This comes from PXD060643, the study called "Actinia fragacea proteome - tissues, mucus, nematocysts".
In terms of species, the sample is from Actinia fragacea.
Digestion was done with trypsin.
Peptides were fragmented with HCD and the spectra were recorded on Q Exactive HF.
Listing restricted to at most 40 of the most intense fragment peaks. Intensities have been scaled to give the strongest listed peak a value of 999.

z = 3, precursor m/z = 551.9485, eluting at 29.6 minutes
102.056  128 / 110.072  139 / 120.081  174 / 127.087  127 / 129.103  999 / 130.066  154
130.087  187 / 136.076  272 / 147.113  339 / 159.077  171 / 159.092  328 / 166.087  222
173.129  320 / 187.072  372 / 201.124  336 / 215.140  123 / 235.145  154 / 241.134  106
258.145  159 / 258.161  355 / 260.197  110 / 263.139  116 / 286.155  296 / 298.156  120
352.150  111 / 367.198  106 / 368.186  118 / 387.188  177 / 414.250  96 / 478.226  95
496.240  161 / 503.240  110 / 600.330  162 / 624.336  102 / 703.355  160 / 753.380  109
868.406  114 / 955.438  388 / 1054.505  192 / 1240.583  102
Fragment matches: {"129.103": "y1-H2O", "955.438": "y8", "147.113": "y1", "1054.505": "y9", "130.087": "y1-NH3", "600.330": "b7", "258.145": "b3", "110.072": "imm(H)", "1240.583": "y11", "478.226": "y8++"}
Likeliest peptide: VASGVSVVPPTC[+57.0215]THDK
Match probability: 0.90
Could also be: none found
Chemical formula: C70H116N20O24S
Intensity explained: 34%
Cleavages seen: 5 of 15
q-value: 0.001
Precursor neutral mass: 1652.824 Da
Order taken from the database: V1-S3, G4-V5, S6-V7, P9-D15